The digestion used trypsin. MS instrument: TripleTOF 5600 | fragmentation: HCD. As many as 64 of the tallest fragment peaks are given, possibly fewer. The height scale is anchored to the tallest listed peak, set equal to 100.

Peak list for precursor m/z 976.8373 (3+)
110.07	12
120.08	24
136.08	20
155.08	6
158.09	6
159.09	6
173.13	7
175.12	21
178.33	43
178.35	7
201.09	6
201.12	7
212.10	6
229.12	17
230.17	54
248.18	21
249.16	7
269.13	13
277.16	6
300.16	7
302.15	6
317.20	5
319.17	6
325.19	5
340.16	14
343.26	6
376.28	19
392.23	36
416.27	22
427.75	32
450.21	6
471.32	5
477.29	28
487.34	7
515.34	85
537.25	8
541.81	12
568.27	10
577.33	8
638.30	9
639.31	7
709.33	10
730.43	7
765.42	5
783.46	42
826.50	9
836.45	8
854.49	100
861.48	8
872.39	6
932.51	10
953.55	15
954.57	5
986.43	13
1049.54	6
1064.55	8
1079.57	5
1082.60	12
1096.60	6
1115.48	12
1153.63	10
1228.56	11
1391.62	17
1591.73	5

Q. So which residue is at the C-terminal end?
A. Arginine (R)

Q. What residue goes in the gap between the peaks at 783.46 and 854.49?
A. The gap amounts to 71.03; the matching residue is alanine (A) at residue mass 71.04.

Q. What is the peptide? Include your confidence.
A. [TMT6plex]-SVVPGGGAVEAALSIYLENYATSMGSR (prob. 99%)

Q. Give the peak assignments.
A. 175.12 -> y1 | 319.17 -> y3 | 450.21 -> y4 | 537.25 -> y5 | 269.13 -> y5^2 | 638.30 -> y6 | 709.33 -> y7 | 872.39 -> y8 | 986.43 -> y9 | 1115.48 -> y10 | 1228.56 -> y11 | 1391.62 -> y12 | 1591.73 -> y14 | 317.20 -> b1 | 416.27 -> b2 | 515.34 -> b3 | 783.46 -> b7 | 854.49 -> b8 | 953.55 -> b9 | 1082.60 -> b10 | 1153.63 -> b11 | 158.09 -> y1-NH3 | 302.15 -> y3-NH3 | 487.34 -> a3 | 826.50 -> a8 | 155.08 -> internal PG | 173.13 -> internal LS-CO | 201.09 -> internal EA | 201.12 -> internal LS | 212.10 -> internal PGG | 229.12 -> internal VE | 249.16 -> internal IY-CO | 277.16 -> internal IY | 300.16 -> internal AVE | 340.16 -> internal PGGGA | 136.08 -> immonium Y | 230.17 -> whole tag

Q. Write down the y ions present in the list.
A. y1, y3, y4, y5, y6, y7, y8, y9, y10, y11, y12 and y14.

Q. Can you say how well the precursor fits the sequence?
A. Against the calculated m/z of 976.8373, the error is 0.0 ppm.

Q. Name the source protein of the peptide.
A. T-complex protein 1 subunit alpha (TCP1, P17987), residues 407 to 433.